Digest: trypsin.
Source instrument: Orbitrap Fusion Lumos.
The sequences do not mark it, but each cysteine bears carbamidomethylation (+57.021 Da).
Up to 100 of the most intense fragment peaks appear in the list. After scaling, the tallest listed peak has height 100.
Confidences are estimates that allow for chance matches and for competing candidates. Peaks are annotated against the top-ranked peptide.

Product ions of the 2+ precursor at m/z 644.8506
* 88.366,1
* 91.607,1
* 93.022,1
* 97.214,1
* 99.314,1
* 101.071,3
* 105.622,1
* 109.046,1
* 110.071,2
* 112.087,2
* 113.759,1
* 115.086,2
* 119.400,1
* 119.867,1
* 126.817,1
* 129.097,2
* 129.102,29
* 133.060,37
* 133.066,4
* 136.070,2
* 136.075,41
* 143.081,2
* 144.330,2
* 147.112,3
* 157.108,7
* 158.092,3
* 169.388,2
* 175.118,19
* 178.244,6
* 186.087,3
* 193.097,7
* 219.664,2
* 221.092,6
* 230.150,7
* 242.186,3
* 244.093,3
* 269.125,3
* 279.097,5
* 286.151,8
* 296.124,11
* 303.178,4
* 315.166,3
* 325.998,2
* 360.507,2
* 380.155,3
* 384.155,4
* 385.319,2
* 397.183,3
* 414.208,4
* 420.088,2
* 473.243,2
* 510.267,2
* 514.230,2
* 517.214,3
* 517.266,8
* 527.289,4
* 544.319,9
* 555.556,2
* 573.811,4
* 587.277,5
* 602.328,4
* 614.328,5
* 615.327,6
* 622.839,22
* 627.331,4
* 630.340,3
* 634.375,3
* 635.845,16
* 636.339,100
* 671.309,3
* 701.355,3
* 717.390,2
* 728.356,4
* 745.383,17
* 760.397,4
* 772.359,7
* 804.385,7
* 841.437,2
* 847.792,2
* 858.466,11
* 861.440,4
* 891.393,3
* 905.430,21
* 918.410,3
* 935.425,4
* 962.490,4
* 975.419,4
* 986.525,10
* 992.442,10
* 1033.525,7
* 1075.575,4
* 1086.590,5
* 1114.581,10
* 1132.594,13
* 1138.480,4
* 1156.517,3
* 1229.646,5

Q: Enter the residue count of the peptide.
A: Residue count: 11.

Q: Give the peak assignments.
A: {"101.071": "imm(Q)", "112.087": "imm(R-NH3)", "157.108": "y1-H2O+", "158.092": "y1-NH3+", "175.118": "y1+", "286.151": "y2-NH3+", "303.178": "y2+", "414.208": "y3-NH3+", "527.289": "y4-NH3+", "544.319": "y4+", "635.845": "precursor-H2O++", "636.339": "precursor-NH3++", "717.390": "a7+", "728.356": "b7-NH3+", "745.383": "b7+", "760.397": "y6+", "841.437": "b8-NH3+", "858.466": "b8+", "861.440": "y7+", "962.490": "y8+", "986.525": "b9+", "1075.575": "y9+", "1086.590": "a10+", "1114.581": "b10+", "1132.594": "y10+"}

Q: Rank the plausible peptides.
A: RGITTSEIQQR
Certainty: 99%
Alternatives: nothing close

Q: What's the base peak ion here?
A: The peak at m/z 636.339 comes from precursor-NH3++, that is, the whole peptide after loss of ammonia.